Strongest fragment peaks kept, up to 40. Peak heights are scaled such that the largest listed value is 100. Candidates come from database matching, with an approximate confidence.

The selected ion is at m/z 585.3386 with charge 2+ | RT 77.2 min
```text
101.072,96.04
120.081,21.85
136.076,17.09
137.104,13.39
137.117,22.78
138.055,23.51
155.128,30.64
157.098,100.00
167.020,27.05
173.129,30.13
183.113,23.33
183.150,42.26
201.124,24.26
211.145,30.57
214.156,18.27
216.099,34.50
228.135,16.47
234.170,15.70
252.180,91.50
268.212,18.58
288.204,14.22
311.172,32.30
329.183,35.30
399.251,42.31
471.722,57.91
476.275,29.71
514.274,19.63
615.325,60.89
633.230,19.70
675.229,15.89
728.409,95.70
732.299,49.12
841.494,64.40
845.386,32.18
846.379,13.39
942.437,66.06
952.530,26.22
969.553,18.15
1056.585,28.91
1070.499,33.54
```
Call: LSQILTDFPK(+8.01)
ID confidence: 0.99
Mods: a heavy SILAC label on K10
Theoretical neutral mass: 1168.6583 Da
Error: +3.7 ppm
Protein: GTP-binding protein 4 (GTPBP4, Q9BZE4)
Neutral mass: 1168.663 Da
Assigned peaks: 155.128 y(1), 252.180 y(2), 399.251 y(3), 514.274 y(4), 615.325 y(5), 728.409 y(6), 841.494 y(7), 969.553 y(8), 1056.585 y(9), 201.124 b(2), 329.183 b(3), 137.117 y(1)-H2O, 234.170 y(2)-H2O, 952.530 y(8)-NH3, 476.275 y(8)-H2O^2, 183.113 b(2)-H2O, 311.172 b(3)-H2O, 173.129 a(2), 216.099 int(SQ), 101.072 immonium Q, 120.081 immonium F

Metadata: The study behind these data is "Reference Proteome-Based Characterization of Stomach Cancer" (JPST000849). The sample was sourced from Homo sapiens. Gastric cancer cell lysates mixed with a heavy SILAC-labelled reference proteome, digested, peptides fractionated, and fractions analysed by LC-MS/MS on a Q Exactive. Recorded for this sample: strain: SNU-16; material: cells; health: stomach cancer; fraction: fraction 6. Proteolysis was carried out with trypsin. Which instrument and fragmentation? Q Exactive and HCD.